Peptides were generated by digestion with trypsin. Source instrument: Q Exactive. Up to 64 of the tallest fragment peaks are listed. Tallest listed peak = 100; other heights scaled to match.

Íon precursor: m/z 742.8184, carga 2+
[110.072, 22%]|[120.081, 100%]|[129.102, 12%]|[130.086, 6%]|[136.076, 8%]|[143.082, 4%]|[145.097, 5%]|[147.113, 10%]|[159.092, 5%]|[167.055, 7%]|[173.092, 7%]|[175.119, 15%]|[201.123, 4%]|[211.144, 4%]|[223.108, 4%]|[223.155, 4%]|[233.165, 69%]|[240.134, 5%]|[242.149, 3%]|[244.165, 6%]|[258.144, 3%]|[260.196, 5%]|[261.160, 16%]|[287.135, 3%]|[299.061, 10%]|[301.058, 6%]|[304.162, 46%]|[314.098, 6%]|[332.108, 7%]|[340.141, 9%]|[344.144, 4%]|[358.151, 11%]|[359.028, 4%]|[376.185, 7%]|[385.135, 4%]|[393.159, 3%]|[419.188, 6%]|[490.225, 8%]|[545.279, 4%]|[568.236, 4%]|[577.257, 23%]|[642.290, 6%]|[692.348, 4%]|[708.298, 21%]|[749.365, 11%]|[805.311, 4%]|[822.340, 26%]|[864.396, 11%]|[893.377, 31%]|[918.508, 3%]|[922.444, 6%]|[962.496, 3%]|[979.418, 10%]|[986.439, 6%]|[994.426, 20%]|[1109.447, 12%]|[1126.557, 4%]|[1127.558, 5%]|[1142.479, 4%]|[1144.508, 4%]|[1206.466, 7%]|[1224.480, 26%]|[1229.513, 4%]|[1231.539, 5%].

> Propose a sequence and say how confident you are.
#1 FLDDTANMSADER (0.99)

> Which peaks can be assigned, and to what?
120.081: imm F; 145.097: int(TA-CO); 173.092: int(TA); 175.119: y1; 233.165: a2; 261.160: b2; 287.135: y2-NH3; 304.162: y2; 314.098: int(DDT-H2O); 332.108: int(DDT); 344.144: int(LDD); 376.185: b3; 419.188: y3; 490.225: y4; 577.257: y5; 708.298: y6; 805.311: y7-NH3; 822.340: y7; 893.377: y8; 994.426: y9; 1109.447: y10; 1206.466: y11-H2O; 1224.480: y11